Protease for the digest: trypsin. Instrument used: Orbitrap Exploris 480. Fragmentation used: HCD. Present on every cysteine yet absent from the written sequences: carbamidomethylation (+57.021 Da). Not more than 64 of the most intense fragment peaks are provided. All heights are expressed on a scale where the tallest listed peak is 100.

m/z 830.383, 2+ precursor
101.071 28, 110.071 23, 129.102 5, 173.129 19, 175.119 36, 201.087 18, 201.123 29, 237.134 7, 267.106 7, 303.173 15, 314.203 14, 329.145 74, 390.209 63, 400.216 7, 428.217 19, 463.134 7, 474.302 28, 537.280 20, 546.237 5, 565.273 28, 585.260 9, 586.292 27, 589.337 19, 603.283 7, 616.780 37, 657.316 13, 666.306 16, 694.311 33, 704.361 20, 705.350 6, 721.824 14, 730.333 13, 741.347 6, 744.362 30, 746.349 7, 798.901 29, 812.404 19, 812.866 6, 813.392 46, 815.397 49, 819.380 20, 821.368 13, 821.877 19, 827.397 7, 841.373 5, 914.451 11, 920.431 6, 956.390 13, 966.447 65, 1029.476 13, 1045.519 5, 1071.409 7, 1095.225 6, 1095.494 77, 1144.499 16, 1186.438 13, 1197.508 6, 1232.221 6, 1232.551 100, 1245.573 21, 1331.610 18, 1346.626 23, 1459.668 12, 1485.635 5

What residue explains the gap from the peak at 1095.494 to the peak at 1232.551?
The observed gap, 137.057, agrees with the residue mass of histidine (H), 137.059.

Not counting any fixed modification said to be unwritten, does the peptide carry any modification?
Nope.

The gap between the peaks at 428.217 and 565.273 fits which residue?
Between the peaks lies a gap of 137.056, matching histidine (H), for which the residue mass is 137.059.

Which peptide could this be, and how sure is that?
AEQVHEFDDDSVLR, probability 99%

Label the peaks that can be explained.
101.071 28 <Q immonium>, 110.071 23 <H immonium>, 129.102 5 <?>, 173.129 19 <?>, 175.119 36 <y1>, 201.087 18 <b2>, 201.123 29 <?>, 237.134 7 <internal VH>, 267.106 7 <internal HE>, 303.173 15 <?>, 314.203 14 <?>, 329.145 74 <b3>, 390.209 63 <?>, 400.216 7 <a4>, 428.217 19 <b4>, 463.134 7 <?>, 474.302 28 <y4>, 537.280 20 <a5>, 546.237 5 <?>, 565.273 28 <b5>, 585.260 9 <?>, 586.292 27 <?>, 589.337 19 <y5>, 603.283 7 <?>, 616.780 37 <y10++>, 657.316 13 <y11-H2O++>, 666.306 16 <y11++>, 694.311 33 <b6>, 704.361 20 <y6>, 705.350 6 <?>, 721.824 14 <y12-NH3++>, 730.333 13 <y12++>, 741.347 6 <?>, 744.362 30 <?>, 746.349 7 <?>, 798.901 29 <?>, 812.404 19 <?>, 812.866 6 <?>, 813.392 46 <a7>, 815.397 49 <?>, 819.380 20 <y7>, 821.368 13 <precursor-H2O++>, 821.877 19 <precursor-NH3++>, 827.397 7 <?>, 841.373 5 <b7>, 914.451 11 <?>, 920.431 6 <?>, 956.390 13 <?>, 966.447 65 <y8>, 1029.476 13 <?>, 1045.519 5 <?>, 1071.409 7 <?>, 1095.225 6 <?>, 1095.494 77 <y9>, 1144.499 16 <?>, 1186.438 13 <?>, 1197.508 6 <?>, 1232.221 6 <?>, 1232.551 100 <y10>, 1245.573 21 <?>, 1331.610 18 <y11>, 1346.626 23 <?>, 1459.668 12 <y12>, 1485.635 5 <b13>
Probably co-isolated: TVLTTDDVASAPADQR, 2+, precursor 830.42. Ions: 201.123 -> b2, 586.292 -> y5, 744.362 -> y7, 815.397 -> y8, 1245.573 -> y12